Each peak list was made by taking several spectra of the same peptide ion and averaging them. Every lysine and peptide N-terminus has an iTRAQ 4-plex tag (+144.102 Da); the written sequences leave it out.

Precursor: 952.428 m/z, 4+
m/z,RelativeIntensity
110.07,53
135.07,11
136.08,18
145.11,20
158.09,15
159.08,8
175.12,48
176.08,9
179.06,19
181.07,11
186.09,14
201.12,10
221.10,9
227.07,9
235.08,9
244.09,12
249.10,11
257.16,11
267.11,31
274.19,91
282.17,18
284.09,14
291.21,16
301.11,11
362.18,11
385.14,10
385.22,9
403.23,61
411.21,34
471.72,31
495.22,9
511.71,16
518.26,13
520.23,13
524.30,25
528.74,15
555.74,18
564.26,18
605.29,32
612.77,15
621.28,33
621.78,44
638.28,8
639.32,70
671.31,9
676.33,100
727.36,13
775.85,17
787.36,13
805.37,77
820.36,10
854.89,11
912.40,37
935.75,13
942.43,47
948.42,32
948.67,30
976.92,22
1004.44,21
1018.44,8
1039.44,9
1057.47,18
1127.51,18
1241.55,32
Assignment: HEIDSYDDRFQSADETGQDLVNANHEASDEVR [99%]
Molecular formula: C154[13C]3H236N47[15N]O63; Intensity explained: 81%; Bond coverage: 21 of 31; Order not fixed by the main ion series: S5-D7, D8-Q11, S12-A13, T16-D19, L20-V21
Explained peaks: 110.07 = imm(H), 136.08 = imm(Y), 145.11 = intact tag, 158.09 = y1-NH3, 159.08 = int SA, 175.12 = y1, 186.09 = int GQ, 244.09 = int QD, 249.10 = int HE-H2O, 257.16 = y2-NH3, 267.11 = int HE, 274.19 = y2, 282.17 = b1, 301.11 = int GQD, 385.22 = y3-H2O, 403.23 = y3, 411.21 = b2, 471.72 = y8++, 518.26 = y4, 520.23 = y9-NH3++, 524.30 = b3, 528.74 = y9++, 555.74 = y10-NH3++, 564.26 = y10++, 605.29 = y5, 612.77 = y11-NH3++, 621.28 = y11++, 621.78 = y11++ iso1, 639.32 = b4, 676.33 = y6, 727.36 = y13++, 775.85 = b11++, 787.36 = y7-H2O, 805.37 = y7, 854.89 = b13++, 912.40 = b14++, 942.43 = y8, 976.92 = b15++, 1004.44 = b7, 1018.44 = b16-H2O++, 1039.44 = y9-NH3, 1127.51 = y10, 1241.55 = y11

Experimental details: Source species: Plasmodium falciparum. Fragmented using HCD.